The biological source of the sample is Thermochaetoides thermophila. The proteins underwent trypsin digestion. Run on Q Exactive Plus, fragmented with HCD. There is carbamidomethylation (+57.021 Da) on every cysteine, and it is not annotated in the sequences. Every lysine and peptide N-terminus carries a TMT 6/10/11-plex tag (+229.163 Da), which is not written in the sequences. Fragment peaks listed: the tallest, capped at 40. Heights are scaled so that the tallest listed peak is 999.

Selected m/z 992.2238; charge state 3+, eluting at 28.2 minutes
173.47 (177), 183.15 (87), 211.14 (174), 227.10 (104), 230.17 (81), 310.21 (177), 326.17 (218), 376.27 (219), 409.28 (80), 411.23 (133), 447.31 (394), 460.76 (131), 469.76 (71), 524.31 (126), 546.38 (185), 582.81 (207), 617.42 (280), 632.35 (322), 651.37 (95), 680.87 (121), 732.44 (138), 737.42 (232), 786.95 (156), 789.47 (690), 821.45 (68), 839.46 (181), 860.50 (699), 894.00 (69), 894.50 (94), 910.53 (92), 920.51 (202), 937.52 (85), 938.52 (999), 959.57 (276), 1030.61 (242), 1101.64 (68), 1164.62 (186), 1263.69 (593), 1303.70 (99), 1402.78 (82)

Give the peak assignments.
- 376.27: y1 +K
- 447.31: y2 +A
- 546.38: y3 +V
- 617.42: y4 +A
- 732.44: y5 +D
- 789.47: y6 +G
- 860.50: y7 +A
- 959.57: y8 +V
- 1030.61: y9 +A
- 1101.64: y10 +A
- 1303.70: y12 +DS
- 1402.78: y13 +V
- 651.37: b4
- 839.46: b6 +ST
- 938.52: b7 +V
- 469.76: b7^2+
- 1164.62: b9 +PE
- 582.81: b9^2+
- 1263.69: b10 +V
- 632.35: b10^2+
- 680.87: b11^2+ +P
- 737.42: b12^2+ +L
- 786.95: b13^2+ +V
- 894.00: b15^2+ +VD
- 937.52: b16^2+ +S
- 821.45: b6-H2O
- 411.23: b6-H2O^2+
- 920.51: b7-H2O
- 460.76: b7-H2O^2+
- 910.53: a7
- 183.15: PL-CO internal
- 211.14: PL internal
- 227.10: PE internal
- 310.21: VPL internal
- 326.17: VPE internal
- 409.28: VPLV internal
- 524.31: PLVVD internal
- 230.17: intact tag
- 894.50: b15^2+ 13C

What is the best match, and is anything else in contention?
GHQVSTVPEVPLVVDSAAVAGDAVAK (confident, 99%)